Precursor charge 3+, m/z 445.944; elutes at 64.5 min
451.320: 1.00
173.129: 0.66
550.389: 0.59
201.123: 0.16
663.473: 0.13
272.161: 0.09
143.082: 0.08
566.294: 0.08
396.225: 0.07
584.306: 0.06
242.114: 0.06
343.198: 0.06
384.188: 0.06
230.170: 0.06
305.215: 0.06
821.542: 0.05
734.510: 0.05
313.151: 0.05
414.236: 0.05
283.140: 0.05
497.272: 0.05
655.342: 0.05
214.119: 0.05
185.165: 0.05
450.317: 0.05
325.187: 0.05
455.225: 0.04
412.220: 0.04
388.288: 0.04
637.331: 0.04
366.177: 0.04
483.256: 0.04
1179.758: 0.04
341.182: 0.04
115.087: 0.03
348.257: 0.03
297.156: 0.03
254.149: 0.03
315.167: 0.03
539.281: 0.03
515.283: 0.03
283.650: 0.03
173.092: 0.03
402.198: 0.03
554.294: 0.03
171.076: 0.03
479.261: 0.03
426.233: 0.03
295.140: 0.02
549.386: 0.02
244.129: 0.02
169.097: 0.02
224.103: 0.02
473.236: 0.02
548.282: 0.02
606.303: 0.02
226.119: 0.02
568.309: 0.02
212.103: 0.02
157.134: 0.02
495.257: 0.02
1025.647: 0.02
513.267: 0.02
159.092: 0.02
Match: SIAAATSALVK[+304.2071] (high, 99%)
Mods: a TMTpro tag on K11
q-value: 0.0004
Measured neutral mass: 1334.810 Da
Residues the ladder does not order: S1-I2
Marked peaks: 115.087 AA-CO internal, 143.082 AA internal, 173.092 AT internal, 173.129 a(2), 201.123 b(2), 214.119 AAA internal, 226.119 AAT-H2O internal, 244.129 AAT internal, 254.149 b(3)-H2O, 272.161 b(3), 305.215 tag ion, 315.167 AAAT internal, 325.187 b(4)-H2O, 343.198 b(4), 396.225 b(5)-H2O, 414.236 b(5), 451.320 y(1), 497.272 b(6)-H2O, 515.283 b(6), 550.389 y(2), 584.306 b(7)-H2O, 655.342 b(8)-H2O, 663.473 y(3), 734.510 y(4), 821.542 y(5)

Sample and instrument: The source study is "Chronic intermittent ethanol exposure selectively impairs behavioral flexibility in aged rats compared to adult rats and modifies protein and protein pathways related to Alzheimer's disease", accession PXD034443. The sample was obtained from Rattus norvegicus. The sample: material: hippocampus; time: young adult (8 weeks old at start); tmt mix: ethanol gavage and water gavage rats; fraction: 4. The proteins underwent trypsin digestion. The data come from Q Exactive HF.